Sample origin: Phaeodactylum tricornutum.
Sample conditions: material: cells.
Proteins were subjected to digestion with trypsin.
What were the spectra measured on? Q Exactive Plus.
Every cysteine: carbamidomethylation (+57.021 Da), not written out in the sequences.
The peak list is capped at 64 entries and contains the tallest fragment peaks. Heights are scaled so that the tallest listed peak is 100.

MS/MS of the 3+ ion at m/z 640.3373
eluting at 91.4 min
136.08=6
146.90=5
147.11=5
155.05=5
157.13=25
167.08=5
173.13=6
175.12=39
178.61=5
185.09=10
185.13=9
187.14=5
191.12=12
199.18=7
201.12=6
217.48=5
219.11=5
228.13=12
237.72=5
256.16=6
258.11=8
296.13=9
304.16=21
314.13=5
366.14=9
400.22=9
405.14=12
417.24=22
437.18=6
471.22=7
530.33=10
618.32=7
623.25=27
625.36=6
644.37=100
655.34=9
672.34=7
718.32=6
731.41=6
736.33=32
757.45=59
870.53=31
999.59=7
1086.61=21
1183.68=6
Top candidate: AFM(+15.99)AADLPSELINLLER [firm]
Calculated monoisotopic mass: 1917.9870 Da; Intensity explained: 77%; Bond coverage: 14 of 16; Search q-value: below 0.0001; Protein match: Clathrin heavy chain (CHC, B7G4Y3); Residues: 990-1006; Measured neutral mass: 1917.990 Da; Order not shown by the fragments: A1-F2, A5-D6
Peak identities: [(167.08, "int(PS-H2O)"), (175.12, "y1"), (185.09, "int(PS)"), (191.12, "a2"), (219.11, "b2"), (228.13, "int(IN)"), (258.11, "int(AAD)"), (296.13, "int(PSE-H2O)"), (304.16, "y2"), (314.13, "int(PSE)"), (366.14, "b3"), (400.22, "y3-NH3"), (405.14, "int(M(+15.99)AAD)"), (417.24, "y3"), (437.18, "b4"), (530.33, "y4"), (623.25, "b6"), (644.37, "y5"), (718.32, "b7-H2O"), (736.33, "b7"), (757.45, "y6"), (870.53, "y7"), (999.59, "y8"), (1086.61, "y9"), (1183.68, "y10")]